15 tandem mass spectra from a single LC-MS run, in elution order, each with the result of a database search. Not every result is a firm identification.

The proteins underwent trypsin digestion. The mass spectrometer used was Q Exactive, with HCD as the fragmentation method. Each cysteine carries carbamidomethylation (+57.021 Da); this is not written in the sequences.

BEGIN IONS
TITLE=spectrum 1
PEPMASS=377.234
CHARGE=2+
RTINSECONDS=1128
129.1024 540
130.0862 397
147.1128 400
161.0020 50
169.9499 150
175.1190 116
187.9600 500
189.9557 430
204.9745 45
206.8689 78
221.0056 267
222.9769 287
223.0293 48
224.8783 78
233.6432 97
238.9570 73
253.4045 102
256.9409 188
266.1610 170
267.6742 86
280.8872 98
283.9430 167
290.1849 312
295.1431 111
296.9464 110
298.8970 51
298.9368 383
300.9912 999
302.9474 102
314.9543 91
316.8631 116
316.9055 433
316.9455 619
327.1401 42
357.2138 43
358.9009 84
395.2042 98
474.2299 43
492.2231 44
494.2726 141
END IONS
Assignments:
mz,ion
129.1024,y1-18
130.0862,y1-17
147.1128,y1
395.2042,b4
494.2726,b5
Putative peptide: HSVAVIK
Confidence: weak, 60%
Could also be: -

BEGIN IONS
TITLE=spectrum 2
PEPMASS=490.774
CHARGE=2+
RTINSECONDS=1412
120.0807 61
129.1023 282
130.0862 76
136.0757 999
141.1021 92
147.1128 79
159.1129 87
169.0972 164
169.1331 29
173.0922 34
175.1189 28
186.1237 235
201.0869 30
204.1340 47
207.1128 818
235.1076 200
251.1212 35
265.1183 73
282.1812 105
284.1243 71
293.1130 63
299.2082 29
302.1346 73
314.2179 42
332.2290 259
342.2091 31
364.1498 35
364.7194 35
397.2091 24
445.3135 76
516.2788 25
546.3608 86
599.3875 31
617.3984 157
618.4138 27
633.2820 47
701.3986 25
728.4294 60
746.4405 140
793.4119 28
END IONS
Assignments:
mz,ion
120.0807,imm F
129.1023,y1-18
130.0862,y1-17
147.1128,y1
207.1128,a2
235.1076,b2
364.1498,b3
364.7194,y7-18^2
546.3608,y5
599.3875,y6-18
617.3984,y6
728.4294,y7-18
746.4405,y7
Putative peptide: SFEALKASK
Confidence: strong, 85%
Could also be: -
PTMs: none

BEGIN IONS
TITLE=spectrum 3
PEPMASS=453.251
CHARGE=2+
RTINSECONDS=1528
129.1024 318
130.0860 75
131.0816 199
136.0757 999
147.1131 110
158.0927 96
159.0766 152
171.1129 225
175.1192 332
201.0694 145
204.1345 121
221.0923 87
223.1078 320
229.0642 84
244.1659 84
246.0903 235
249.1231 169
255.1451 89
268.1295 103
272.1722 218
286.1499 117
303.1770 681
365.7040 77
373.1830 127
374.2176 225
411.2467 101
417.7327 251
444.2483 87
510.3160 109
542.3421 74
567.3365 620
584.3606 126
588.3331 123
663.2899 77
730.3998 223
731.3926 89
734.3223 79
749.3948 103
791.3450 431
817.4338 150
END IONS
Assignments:
mz,ion
158.0927,y1-17
175.1192,y1
286.1499,b2
303.1770,y2
444.2483,precursor-18^2
731.3926,b6
749.3948,y6
Putative peptide: REGLFQR
Confidence: weak, 60%
Could also be: REMLATGK [very weak, 5%]
The evidence is split between these peptides.

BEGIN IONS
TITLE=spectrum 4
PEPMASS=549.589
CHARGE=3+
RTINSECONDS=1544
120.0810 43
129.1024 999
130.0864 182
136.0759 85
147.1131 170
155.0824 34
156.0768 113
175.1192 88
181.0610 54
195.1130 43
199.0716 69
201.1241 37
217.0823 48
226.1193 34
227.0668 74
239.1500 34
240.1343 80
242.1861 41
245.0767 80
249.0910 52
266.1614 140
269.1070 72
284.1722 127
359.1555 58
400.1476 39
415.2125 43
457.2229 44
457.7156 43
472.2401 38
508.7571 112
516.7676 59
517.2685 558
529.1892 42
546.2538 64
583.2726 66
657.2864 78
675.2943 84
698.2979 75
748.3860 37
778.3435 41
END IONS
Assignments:
mz,ion
129.1024,y1-18
130.0864,y1-17
147.1131,y1
217.0823,a2
227.0668,b2-18
245.0767,b2
266.1614,y2-18
284.1722,y2
359.1555,internal KDD
400.1476,internal MMH
415.2125,y3
457.2229,y7-18^2
457.7156,y7-17^2
472.2401,internal DLKD
529.1892,internal EMMH
546.2538,y4
583.2726,b5-18
657.2864,y5-18
675.2943,y5
698.2979,b6-18
Putative peptide: EDLKDDQKEMMHK
Confidence: very strong, 99%
Could also be: -
PTMs: none

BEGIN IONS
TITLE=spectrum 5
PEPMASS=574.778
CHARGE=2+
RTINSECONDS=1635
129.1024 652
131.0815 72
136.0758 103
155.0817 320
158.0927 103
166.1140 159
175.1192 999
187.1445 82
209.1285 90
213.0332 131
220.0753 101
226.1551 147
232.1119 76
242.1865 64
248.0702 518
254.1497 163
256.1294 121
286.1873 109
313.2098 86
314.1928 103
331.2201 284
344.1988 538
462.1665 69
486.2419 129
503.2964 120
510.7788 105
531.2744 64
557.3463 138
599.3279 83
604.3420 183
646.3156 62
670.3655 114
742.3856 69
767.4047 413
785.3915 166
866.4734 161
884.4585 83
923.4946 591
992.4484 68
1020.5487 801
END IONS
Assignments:
mz,ion
158.0927,y1-17
175.1192,y1
220.0753,a2
248.0702,b2
313.2098,y2-18
314.1928,y2-17
331.2201,y2
344.1988,y6^2
462.1665,b4
486.2419,y4-17
599.3279,y5-17
670.3655,y6-17
785.3915,y7-17
884.4585,y8-17
Putative peptide: SCVDALGDRR
Confidence: strong, 90%
Could also be: -
PTMs: only the fixed ones
Further peaks fit a co-eluting peptide: KPGVYTQVTR, 2+, precursor 574.83. Ions: b2 226.1551, y4 503.2964, y5 604.3420, y6 767.4047, y7 866.4734, y8 923.4946, y9 1020.5487

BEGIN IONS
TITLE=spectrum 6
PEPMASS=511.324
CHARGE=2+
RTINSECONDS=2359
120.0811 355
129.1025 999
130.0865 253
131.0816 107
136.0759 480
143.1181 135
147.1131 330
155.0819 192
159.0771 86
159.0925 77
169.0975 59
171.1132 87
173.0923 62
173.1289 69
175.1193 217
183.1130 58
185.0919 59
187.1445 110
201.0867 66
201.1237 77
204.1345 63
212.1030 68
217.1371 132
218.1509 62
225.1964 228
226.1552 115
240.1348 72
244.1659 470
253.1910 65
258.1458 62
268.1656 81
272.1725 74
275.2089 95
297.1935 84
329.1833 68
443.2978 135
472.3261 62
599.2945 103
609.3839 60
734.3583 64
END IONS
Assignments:
mz,ion
175.1193,y1
472.3261,y4
609.3839,y5
Putative peptide: KRGAHLALR
Confidence: moderate, 70%
Could also be: -

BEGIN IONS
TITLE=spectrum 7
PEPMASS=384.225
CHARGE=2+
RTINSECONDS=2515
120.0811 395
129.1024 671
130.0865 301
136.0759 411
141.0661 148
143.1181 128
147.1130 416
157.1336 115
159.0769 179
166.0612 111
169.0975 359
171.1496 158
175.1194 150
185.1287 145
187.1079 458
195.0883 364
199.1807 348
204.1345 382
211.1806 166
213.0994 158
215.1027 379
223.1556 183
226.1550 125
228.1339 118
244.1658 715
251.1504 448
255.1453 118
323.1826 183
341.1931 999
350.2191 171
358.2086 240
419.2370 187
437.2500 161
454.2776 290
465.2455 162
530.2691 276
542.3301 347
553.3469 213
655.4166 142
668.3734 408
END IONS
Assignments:
mz,ion
129.1024,y1-18
130.0865,y1-17
147.1130,y1
437.2500,a5
465.2455,b5
542.3301,y6
Putative peptide: QPAAPGVK
Confidence: weak, 50%
Could also be: -

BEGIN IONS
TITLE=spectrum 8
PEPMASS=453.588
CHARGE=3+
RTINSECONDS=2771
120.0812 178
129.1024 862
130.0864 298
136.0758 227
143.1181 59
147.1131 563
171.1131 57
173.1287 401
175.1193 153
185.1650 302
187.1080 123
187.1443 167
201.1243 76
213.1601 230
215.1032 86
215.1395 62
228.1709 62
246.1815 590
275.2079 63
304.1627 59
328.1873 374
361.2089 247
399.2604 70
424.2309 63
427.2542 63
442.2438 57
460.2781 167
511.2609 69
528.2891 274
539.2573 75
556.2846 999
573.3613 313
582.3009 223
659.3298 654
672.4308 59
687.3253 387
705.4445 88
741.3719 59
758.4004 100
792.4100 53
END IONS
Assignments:
mz,ion
129.1024,y1-18
130.0864,y1-17
147.1131,y1
185.1650,internal VI-28
187.1080,internal VD-28
213.1601,internal VI
215.1032,internal VD
228.1709,y2-18
246.1815,y2
328.1873,internal IVD
361.2089,y3
424.2309,b4-18
427.2542,internal VIVD
442.2438,b4
460.2781,y4
528.2891,a5
539.2573,b5-17
556.2846,b5
573.3613,y5
659.3298,a6
672.4308,y6
687.3253,b6
Putative peptide: RPTSNMVIVDVK
Confidence: very strong, 99%
Could also be: -
PTMs: none

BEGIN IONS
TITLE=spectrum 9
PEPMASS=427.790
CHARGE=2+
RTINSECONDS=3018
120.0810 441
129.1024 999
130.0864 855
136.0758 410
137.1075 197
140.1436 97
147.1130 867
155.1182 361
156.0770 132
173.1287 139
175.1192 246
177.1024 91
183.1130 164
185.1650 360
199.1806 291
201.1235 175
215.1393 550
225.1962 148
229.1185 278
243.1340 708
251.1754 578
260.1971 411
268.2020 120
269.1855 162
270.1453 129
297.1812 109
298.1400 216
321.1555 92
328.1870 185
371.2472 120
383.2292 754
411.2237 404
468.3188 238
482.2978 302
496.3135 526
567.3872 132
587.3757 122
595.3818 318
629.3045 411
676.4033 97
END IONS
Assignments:
mz,ion
129.1024,y1-18
130.0864,y1-17
147.1130,y1
260.1971,y2
482.2978,b5
567.3872,a6
595.3818,b6
Putative peptide: GLITPIIK
Confidence: very weak, 35%
Could also be: -

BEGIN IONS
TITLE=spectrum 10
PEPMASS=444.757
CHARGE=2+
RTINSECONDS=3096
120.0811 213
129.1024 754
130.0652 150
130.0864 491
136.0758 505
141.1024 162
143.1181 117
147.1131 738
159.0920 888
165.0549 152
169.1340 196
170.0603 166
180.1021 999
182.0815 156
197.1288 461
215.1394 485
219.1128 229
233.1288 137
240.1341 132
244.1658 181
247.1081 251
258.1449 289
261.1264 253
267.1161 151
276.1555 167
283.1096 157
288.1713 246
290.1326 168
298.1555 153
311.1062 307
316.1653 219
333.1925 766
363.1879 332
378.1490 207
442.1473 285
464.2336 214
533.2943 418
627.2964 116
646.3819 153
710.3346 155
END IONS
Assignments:
mz,ion
129.1024,y1-18
130.0864,y1-17
147.1131,y1
215.1394,a2
258.1449,y2-18
276.1555,y2
363.1879,y3
533.2943,y5
646.3819,y6
Putative peptide: ELLGLSEK
Confidence: strong, 90%
Could also be: -
PTMs: none

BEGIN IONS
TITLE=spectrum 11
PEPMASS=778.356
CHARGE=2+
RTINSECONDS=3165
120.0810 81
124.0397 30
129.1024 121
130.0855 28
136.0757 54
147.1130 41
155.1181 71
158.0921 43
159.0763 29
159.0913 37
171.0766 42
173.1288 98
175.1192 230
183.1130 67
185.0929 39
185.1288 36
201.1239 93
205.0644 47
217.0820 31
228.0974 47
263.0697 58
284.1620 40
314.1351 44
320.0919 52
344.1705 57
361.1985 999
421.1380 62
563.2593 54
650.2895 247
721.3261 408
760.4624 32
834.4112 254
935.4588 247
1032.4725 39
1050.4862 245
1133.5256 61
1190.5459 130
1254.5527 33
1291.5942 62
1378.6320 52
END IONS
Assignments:
mz,ion
158.0921,y1-17
159.0763,internal TG
159.0913,imm W
173.1288,a2
175.1192,y1
183.1130,b2-18
185.1288,internal LA
201.1239,b2
205.0644,internal GM(ox)
217.0820,internal DT
263.0697,internal M(ox)D
284.1620,b3-18
320.0919,internal GM(ox)D
344.1705,y2-17
361.1985,y2
421.1380,internal TGM(ox)D
563.2593,y4
650.2895,y5
721.3261,y6
834.4112,y7
935.4588,y8
1032.4725,y9-18
1050.4862,y9
1133.5256,y10-64
1190.5459,y11-64
1254.5527,y11
1291.5942,y12-64
1378.6320,y13-64
Putative peptide: ISTGM(ox)DTLASSDWR
Confidence: very strong, 99%
Could also be: -
PTMs: oxidation on M5

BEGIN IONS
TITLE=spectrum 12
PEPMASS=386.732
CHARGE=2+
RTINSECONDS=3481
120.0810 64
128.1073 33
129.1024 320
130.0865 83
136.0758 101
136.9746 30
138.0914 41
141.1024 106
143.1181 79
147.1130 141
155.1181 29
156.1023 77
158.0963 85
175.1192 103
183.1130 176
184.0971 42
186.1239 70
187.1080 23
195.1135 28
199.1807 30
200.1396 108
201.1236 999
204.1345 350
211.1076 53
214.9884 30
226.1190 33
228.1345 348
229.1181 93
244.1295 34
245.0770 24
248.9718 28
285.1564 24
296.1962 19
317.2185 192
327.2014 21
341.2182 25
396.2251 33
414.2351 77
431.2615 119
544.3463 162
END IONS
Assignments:
mz,ion
129.1024,y1-18
130.0865,y1-17
147.1130,y1
186.1239,y2-18
187.1080,y2-17
200.1396,internal LN-28
201.1236,a2
204.1345,y2
211.1076,b2-18
228.1345,internal LN
229.1181,b2
285.1564,internal NIG
317.2185,y3
341.2182,internal LLN
414.2351,y4-17
431.2615,y4
544.3463,y5
Putative peptide: DLLNIGK
Confidence: weak, 45%
Could also be: DILNIGK [weak, 45%]
I/L variants: identical fragment masses.

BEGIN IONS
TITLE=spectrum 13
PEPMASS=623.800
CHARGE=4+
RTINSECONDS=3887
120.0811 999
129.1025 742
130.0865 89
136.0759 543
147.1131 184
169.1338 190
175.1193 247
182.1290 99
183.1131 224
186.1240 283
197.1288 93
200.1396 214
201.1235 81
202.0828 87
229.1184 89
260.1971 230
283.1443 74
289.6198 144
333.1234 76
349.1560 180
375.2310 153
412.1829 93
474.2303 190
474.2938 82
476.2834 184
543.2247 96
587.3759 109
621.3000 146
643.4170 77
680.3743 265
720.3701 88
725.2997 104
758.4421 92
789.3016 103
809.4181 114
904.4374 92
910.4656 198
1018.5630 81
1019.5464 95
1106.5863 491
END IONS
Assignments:
mz,ion
120.0811,imm F
136.0759,imm Y
169.1338,internal PV-28
175.1193,y1
183.1131,internal VT-18
186.1240,internal GK
197.1288,internal PV
201.1235,internal VT
333.1234,b4
476.2834,y4
680.3743,y6
725.2997,b8-64
789.3016,b8
809.4181,y7
910.4656,y8
1106.5863,y10
Putative peptide: M(ox)GAGHDGFFYTGKPVTEGFTSIR via the M+1 peak
Confidence: strong, 90%
Could also be: -
PTMs: oxidation on M1

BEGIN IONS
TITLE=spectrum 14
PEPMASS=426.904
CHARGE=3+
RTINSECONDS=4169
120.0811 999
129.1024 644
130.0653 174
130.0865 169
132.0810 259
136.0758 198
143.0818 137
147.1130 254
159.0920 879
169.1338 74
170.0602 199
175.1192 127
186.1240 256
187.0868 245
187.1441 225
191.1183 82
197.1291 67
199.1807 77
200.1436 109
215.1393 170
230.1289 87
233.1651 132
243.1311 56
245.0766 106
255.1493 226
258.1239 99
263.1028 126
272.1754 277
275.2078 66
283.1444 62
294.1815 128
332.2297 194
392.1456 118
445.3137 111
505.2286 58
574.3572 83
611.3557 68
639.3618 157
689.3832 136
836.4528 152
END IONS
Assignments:
mz,ion
120.0811,imm F
129.1024,y1-18
130.0865,y1-17
143.0818,b2
147.1130,y1
159.0920,imm W
186.1240,internal GK
230.1289,internal AW-28
245.0766,internal DE
258.1239,internal AW
263.1028,internal FD
275.2078,y2
332.2297,y3
392.1456,internal FDE
445.3137,y4
505.2286,internal LFDE
574.3572,y5
689.3832,y6
836.4528,y7
Putative peptide: AAWLFDELGKK via the M+1 peak
Confidence: strong, 90%
Could also be: -
PTMs: none

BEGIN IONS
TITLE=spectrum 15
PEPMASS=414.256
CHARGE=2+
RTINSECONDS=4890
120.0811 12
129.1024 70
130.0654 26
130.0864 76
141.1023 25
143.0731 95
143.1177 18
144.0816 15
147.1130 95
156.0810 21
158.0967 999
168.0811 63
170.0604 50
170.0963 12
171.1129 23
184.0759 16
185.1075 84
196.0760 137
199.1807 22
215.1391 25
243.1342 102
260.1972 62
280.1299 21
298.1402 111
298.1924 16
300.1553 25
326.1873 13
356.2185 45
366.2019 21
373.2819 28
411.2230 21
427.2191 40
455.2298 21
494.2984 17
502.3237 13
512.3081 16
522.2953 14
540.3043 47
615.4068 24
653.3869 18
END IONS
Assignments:
mz,ion
129.1024,y1-18
130.0864,y1-17
147.1130,y1
215.1391,a2
243.1342,b2
260.1972,y2
356.2185,b3
Putative peptide: EILPNLK via the M+1 peak
Confidence: weak, 45%
Could also be: PVQELIK via the M+1 peak [very weak, 5%]
The evidence is split between these peptides.